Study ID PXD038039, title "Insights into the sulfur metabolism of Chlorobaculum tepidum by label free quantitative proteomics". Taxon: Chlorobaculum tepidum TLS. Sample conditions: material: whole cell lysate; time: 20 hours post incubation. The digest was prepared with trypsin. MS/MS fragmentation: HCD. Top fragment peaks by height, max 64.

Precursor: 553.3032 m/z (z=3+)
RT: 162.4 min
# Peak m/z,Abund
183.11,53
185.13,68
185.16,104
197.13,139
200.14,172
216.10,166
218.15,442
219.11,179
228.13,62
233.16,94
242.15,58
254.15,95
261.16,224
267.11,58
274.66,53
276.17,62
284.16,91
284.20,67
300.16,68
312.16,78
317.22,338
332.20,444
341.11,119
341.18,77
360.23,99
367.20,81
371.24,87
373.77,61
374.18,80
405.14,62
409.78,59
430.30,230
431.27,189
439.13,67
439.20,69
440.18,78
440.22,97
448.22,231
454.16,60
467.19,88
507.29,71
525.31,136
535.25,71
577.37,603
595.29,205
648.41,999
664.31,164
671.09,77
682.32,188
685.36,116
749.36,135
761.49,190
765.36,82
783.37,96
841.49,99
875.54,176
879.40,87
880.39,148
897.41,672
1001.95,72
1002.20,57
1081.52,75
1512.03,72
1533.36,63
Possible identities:
1. KFGDFSTNIAFLVAK	0.99
PTMs: none
Theoretical neutral mass: 1656.8875 Da
Precursor mass error: +0.1 ppm
Source protein: Arginine--tRNA ligase (argS, Q8KGF3)
Position in protein: 33-47
Species: Chlorobaculum tepidum
Neutral mass: 1656.888 Da
Peak labels: 185.13 IA internal, 200.14 y2-H2O, 216.10 b4-NH3^2, 218.15 y2, 219.11 AF internal, 228.13 NI internal, 233.16 FL-CO internal, 261.16 FL internal, 276.17 b2, 284.20 LVA internal, 317.22 y3, 332.20 IAF internal, 360.23 FLV internal, 430.30 y4, 431.27 AFLV internal, 448.22 b4, 467.19 FGDF internal, 577.37 y5, 595.29 b5, 648.41 y6, 664.31 b6-H2O, 682.32 b6, 761.49 y7, 765.36 b7-H2O, 783.37 b7, 875.54 y8, 879.40 b8-H2O, 880.39 b8-NH3, 897.41 b8